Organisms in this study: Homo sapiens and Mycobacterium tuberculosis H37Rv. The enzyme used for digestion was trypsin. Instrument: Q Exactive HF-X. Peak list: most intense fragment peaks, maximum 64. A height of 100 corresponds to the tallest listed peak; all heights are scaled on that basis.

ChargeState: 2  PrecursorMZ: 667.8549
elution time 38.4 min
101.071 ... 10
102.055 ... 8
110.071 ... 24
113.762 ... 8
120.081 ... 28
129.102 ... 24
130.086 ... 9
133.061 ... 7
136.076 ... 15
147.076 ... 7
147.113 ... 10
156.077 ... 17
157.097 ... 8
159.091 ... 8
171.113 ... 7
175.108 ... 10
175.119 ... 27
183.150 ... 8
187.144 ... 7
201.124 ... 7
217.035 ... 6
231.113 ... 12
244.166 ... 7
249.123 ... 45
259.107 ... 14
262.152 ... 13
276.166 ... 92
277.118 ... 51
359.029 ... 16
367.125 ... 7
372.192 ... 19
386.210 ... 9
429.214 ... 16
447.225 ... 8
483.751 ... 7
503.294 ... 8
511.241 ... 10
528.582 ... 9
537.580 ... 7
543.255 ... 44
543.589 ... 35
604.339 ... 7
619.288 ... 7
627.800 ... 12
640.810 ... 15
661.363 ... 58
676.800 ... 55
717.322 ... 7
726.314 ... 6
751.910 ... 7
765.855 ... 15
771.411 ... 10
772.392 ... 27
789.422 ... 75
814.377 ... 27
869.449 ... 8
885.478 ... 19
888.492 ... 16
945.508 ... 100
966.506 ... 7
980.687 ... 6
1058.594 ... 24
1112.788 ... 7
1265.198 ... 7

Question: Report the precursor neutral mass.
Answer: The calculation (m/z − 1.00728) × 2 returns 1333.695 Da.

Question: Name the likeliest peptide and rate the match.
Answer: EFIGVQGTQLSR [secure, 99%]

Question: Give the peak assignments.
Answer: Q immonium at 101.071; a1 at 102.055; F immonium at 120.081; GV-CO internal at 129.102; GV internal at 157.097; IG internal at 171.113; y1 at 175.119; LS internal at 201.124; a2 at 249.123; b2-H2O at 259.107; y2 at 262.152; b2 at 277.118; b3-H2O at 372.192; y7-H2O^2 at 386.210; b4-H2O at 429.214; b4 at 447.225; y4 at 503.294; y5 at 604.339; y6 at 661.363; y7-H2O at 771.411; y7-NH3 at 772.392; y7 at 789.422; y8 at 888.492; y9 at 945.508; y10 at 1058.594

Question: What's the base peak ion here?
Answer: m/z 945.508: y9, the last 9 residues (GVQGTQLSR), charge 1+.

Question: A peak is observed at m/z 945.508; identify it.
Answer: At m/z 945.508: y9, corresponding to the last 9 residues (GVQGTQLSR), charge 1+.